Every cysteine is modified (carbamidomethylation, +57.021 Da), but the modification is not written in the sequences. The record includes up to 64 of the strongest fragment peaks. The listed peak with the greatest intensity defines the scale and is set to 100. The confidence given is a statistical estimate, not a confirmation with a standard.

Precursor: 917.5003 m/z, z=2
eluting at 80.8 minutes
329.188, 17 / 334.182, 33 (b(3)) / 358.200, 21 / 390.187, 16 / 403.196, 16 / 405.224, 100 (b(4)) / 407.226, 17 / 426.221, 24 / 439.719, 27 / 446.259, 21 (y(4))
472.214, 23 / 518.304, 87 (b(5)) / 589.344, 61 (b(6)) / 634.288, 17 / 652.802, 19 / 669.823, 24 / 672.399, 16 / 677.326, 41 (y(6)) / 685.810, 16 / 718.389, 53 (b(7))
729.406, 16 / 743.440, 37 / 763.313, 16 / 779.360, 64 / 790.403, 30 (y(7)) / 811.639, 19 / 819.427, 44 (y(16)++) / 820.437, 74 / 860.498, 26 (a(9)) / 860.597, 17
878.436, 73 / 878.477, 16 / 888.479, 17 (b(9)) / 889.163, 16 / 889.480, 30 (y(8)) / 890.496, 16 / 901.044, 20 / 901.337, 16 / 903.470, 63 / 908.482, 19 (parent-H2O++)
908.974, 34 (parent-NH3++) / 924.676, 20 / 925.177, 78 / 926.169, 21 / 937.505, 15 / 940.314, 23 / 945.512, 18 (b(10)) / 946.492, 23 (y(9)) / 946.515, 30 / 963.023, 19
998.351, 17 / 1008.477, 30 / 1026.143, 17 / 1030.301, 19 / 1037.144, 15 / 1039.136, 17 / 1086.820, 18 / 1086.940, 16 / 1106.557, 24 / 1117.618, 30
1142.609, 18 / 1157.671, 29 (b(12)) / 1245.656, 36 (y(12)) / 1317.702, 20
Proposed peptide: [Delta:H(2)C(2)]-VAHALAEGLGVIACIGEK (75%)

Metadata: The origin of the sample is Homo sapiens. The protein sample was treated with trypsin for digestion. Instrument: autoflex.